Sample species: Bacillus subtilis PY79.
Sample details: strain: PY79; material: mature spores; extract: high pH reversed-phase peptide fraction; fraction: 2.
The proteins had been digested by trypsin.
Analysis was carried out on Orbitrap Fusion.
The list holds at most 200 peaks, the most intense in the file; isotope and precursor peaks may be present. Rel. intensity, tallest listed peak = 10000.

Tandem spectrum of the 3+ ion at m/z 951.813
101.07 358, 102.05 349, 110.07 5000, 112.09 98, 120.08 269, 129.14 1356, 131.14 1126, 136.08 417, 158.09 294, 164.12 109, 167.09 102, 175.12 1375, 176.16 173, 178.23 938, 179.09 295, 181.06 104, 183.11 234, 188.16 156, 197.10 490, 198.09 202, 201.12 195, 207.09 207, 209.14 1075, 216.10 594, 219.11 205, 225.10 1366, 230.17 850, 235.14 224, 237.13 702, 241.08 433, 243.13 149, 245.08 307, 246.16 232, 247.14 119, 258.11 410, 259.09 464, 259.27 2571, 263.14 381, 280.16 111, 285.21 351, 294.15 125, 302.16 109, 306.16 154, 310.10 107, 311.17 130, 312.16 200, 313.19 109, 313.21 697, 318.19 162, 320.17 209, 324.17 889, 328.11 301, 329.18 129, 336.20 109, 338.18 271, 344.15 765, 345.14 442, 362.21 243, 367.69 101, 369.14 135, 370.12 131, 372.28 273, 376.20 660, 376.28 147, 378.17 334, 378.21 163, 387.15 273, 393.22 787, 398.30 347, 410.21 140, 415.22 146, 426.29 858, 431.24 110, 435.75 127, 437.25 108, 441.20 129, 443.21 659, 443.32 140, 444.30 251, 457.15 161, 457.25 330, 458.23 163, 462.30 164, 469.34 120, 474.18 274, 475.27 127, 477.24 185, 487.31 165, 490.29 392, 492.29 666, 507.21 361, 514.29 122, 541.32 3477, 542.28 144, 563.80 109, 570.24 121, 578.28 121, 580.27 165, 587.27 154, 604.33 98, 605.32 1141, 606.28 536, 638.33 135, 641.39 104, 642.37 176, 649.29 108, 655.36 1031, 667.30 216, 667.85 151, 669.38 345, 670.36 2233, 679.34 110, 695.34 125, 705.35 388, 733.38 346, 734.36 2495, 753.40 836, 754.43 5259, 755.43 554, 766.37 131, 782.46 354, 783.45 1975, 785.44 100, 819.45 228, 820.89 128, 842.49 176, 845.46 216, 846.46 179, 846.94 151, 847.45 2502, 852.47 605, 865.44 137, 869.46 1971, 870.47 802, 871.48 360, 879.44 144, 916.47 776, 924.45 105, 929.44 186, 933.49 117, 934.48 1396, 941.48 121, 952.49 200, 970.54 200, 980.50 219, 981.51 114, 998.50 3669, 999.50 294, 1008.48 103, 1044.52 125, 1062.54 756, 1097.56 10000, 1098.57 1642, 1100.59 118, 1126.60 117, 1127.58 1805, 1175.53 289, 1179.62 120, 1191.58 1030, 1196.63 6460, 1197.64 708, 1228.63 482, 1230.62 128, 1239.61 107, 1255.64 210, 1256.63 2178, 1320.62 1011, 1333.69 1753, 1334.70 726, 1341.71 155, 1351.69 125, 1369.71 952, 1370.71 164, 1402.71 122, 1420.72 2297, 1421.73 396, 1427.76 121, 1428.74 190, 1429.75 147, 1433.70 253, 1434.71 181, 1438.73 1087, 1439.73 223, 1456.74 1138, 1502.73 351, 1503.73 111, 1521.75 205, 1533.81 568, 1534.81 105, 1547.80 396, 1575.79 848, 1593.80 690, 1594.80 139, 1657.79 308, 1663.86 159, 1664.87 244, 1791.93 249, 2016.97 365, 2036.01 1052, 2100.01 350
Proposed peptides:
#1 [+229.1629]-M[+15.9949]LN[+0.9840]ELSQEELSHVVEDVYVFAR (near certain)
Molecular formula: C123[13C]4H198N29[15N]O42S | Source protein: Calcium-transporting ATPase (yloB, O34431) | Residues: 587-608 | Protein's organism: Bacillus subtilis | Observed mass: 2852.417 Da | Residues the ladder does not order: M1-L2, E15-D16
Peak assignments: 175.12 y(1) | 246.16 y(2) | 393.22 y(3) | 492.29 y(4) | 655.36 y(5) | 754.43 y(6) | 998.50 y(8) | 1097.56 y(9) | 1196.63 y(10) | 1333.69 y(11) | 1420.72 y(12) | 1533.81 y(13) | 490.29 b(2) | 605.32 b(3) | 734.36 b(4) | 847.45 b(5) | 934.48 b(6) | 1062.54 b(7) | 1191.58 b(8) | 1320.62 b(9) | 1433.70 b(10) | 1657.79 b(12) | 2100.01 b(16) | 158.09 y(1)-17 | 376.20 y(3)-17 | 475.27 y(4)-17 | 638.33 y(5)-17 | 1402.71 y(12)-18 | 426.29 b(2)-64 | 541.32 b(3)-64 | 670.36 b(4)-64 | 783.45 b(5)-64 | 916.47 b(6)-18 | 1044.52 b(7)-18 | 1127.58 b(8)-64 | 1256.63 b(9)-64 | 1369.71 b(10)-64 | 1456.74 b(11)-64 | 1502.73 b(11)-18 | 1593.80 b(12)-64 | 820.89 b(12)-17^2 | 1791.93 b(14)-64 | 2036.01 b(16)-64 | 462.30 a(2) | 819.45 a(5) | 183.11 int LS-18 | 197.10 int SH-28 | 198.09 int SQ-18 | 201.12 int LS | 207.09 int SH-18 | 209.14 int HV-28 | 216.10 int SQ | 219.11 int FA | 225.10 int SH | 235.14 int VY-28 | 237.13 int HV | 241.08 int EE-18 | 243.13 int EL | 245.08 int N[+0.9840]E | 247.14 int VF | 258.11 int QE | 259.09 int EE | 263.14 int VY | 306.16 int SHV-18 | 311.17 int LSQ-18 | 320.17 int LSH-18 | 324.17 int SHV | 329.18 int LSQ | 336.20 int HVV | 338.18 int LSH | 344.15 int VED | 345.14 int SQE | 362.21 int VYV | 369.14 int QEE-18 | 378.17 int DVY | 387.15 int QEE | 410.21 int YVF | 437.25 int LSHV | 443.21 int VVED | 458.23 int ELSQ | 474.18 int SQEE | 477.24 int DVYV | 507.21 int EDVY | 101.07 immonium Q | 102.05 immonium E | 110.07 immonium H | 112.09 immonium R-17 | 120.08 immonium F | 136.08 immonium Y | 230.17 intact tag | 129.14 tag reporter | 131.14 tag reporter | 755.43 y(6)+i | 999.50 y(8)+i | 1098.57 y(9)+i | 1197.64 y(10)+i | 1334.70 y(11)+i | 1370.71 b(10)-64+i | 1421.73 y(12)+i | 1434.71 b(10)+i | 1503.73 b(11)-18+i | 1534.81 y(13)+i | 1594.80 b(12)-64+i